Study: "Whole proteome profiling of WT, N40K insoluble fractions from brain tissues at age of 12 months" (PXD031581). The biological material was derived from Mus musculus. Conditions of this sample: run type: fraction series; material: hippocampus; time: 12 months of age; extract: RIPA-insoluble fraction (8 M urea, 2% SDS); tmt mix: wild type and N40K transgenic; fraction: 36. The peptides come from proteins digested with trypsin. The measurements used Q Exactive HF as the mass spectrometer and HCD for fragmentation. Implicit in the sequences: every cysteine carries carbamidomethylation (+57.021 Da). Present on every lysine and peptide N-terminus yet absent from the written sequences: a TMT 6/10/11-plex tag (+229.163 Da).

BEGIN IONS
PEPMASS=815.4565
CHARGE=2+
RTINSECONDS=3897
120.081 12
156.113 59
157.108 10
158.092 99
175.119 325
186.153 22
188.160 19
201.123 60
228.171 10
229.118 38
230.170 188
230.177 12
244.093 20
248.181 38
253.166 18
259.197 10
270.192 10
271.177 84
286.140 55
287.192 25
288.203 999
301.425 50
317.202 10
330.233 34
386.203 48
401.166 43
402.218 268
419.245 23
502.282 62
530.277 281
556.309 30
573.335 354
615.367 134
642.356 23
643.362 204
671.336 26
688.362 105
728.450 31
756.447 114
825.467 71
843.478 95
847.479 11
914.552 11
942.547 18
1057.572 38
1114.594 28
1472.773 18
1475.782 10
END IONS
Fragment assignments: 157.108 y(1)-H2O | 158.092 y(1)-NH3 | 175.119 y(1) | 201.123 int LS | 229.118 int ID | 230.170 intact tag | 244.093 int DQ | 259.197 a(1) | 270.192 y(2)-H2O | 271.177 y(2)-NH3 | 286.140 int N[Deamidated]GI | 287.192 b(1) | 288.203 y(2) | 386.203 y(3)-NH3 | 401.166 int N[Deamidated]GID | 402.218 b(2) | 502.282 a(3) | 530.277 b(3) | 556.309 y(5)-NH3 | 573.335 y(5) | 615.367 a(4) | 643.362 b(4) | 671.336 y(6)-NH3 | 688.362 y(6) | 728.450 a(5) | 756.447 b(5) | 825.467 b(6)-H2O | 843.478 b(6) | 914.552 a(7) | 942.547 b(7) | 1057.572 b(8) | 1114.594 b(9)
Peptide: GDQILSVN[Deamidated]GIDLR [99%]
Formula: C67[13C]4H121N18[15N]O24
Calculated monoisotopic mass: 1628.8936 Da
Precursor error: +2.9 ppm
Explained intensity: 91%
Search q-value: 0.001
From protein: Disks large homolog 2 (Dlg2, Q91XM9)